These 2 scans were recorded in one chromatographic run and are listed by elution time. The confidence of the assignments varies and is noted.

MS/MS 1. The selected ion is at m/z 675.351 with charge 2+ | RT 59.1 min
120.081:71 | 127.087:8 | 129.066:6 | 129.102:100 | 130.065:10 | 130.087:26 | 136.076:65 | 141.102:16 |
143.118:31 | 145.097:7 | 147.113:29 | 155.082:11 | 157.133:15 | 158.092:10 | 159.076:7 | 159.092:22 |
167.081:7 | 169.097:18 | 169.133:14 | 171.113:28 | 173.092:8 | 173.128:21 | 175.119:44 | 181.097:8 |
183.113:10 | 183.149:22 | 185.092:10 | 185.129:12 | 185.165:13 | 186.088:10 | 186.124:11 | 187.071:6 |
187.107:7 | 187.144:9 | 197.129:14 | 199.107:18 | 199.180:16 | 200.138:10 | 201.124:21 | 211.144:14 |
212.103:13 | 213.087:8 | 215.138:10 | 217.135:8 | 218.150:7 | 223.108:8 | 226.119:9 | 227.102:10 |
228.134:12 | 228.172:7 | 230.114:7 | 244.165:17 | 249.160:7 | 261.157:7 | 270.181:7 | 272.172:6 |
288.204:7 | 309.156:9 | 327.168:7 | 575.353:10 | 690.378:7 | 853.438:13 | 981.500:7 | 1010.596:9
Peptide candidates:
* VAPTQYDLSSLR 0.90
Intensity explained: 24%; Order not fixed by the main ion series: V1-A2, P3-T4, L8-S10
Fragment ions:
136.076,immonium Y
143.118,a2
158.092,y1-NH3
171.113,b2
175.119,y1
288.204,y2
309.156,PTQ-H2O internal
327.168,PTQ internal
575.353,y5
690.378,y6
853.438,y7
981.500,y8

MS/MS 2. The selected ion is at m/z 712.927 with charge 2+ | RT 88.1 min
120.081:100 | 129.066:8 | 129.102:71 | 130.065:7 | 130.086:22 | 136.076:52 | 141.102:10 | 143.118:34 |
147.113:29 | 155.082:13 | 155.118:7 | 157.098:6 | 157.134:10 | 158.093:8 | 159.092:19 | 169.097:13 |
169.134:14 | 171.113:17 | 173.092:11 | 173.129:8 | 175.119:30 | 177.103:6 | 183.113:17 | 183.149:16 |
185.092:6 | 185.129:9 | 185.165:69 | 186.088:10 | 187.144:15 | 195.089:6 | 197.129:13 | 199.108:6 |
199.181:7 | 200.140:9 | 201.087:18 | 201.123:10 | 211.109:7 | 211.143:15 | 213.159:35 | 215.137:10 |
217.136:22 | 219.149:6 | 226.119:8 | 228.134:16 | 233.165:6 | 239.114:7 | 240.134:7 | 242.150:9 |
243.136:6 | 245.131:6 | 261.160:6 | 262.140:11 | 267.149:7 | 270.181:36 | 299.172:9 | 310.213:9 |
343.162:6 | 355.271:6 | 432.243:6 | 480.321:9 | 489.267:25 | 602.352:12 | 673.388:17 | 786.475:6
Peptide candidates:
* VLGIQQIAIGGLDK 0.75
Fragment ions:
129.102,y1-H2O
130.086,y1-NH3
147.113,y1
185.165,a2
213.159,b2
228.134,IGG internal
242.150,AIG internal
262.140,y2
270.181,b3
299.172,GIQ internal
343.162,GGLD internal
432.243,y4
489.267,y5
602.352,y6
673.388,y7
786.475,y8

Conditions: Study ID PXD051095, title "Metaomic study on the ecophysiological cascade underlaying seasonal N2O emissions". Bead-beating in TEAB/NaDOC/B-PER, TCA precipitation, urea, DTT/IAA, trypsin digestion, HLB SPE; nanoLC C18 150-min gradient on Q Exactive Plus, DDA top10 HCD. Conditions of this sample: organism: wastewater treatment plant microbial community; extract: total protein, tryptic peptides. The digest was prepared with trypsin. Spectra from Q Exactive Plus, fragmentation method HCD.